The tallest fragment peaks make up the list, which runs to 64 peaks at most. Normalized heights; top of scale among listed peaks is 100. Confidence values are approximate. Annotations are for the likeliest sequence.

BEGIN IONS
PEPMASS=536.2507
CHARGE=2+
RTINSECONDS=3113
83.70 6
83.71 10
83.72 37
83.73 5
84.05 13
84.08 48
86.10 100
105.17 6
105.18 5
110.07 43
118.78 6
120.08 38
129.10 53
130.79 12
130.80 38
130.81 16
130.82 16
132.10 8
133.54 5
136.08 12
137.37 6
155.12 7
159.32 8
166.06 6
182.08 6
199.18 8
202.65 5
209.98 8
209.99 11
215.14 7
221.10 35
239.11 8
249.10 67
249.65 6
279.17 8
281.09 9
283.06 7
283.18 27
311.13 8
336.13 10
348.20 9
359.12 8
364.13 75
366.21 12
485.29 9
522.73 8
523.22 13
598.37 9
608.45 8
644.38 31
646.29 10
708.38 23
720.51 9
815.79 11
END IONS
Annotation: 84.05 -> a1; 84.08 -> K-NH3 immonium; 86.10 -> L/I immonium; 110.07 -> H immonium; 120.08 -> F immonium; 132.10 -> y1; 221.10 -> a2; 249.10 -> b2; 279.17 -> y2; 283.18 -> int(PGK); 336.13 -> a3; 364.13 -> b3; 644.38 -> y6-CH4SO; 646.29 -> b6; 708.38 -> y6
ID: (pyro)-QHDPGKM(ox)FI
Match probability: 99%
Also possible: none
PTMs: cyclisation to pyroglutamate on the N-terminus and oxidation on M7; Molecular formula: C48H70N12O14S; Precursor mass error: +1.2 ppm; Matched intensity: 55%; Cleavages seen: 5 of 8; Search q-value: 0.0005; Observed mass: 1070.487 Da; Stretches of unproven order: Q1-H2, P4-K6

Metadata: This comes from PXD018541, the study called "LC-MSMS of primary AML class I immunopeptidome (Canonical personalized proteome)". In terms of species, the sample is from Homo sapiens. Sample conditions: material: leukemic blasts; clinical group: acute myeloid leukemia; extract: MHC class I peptides. Sample preparation did not include digestion with a protease. Recorded on Q Exactive HF.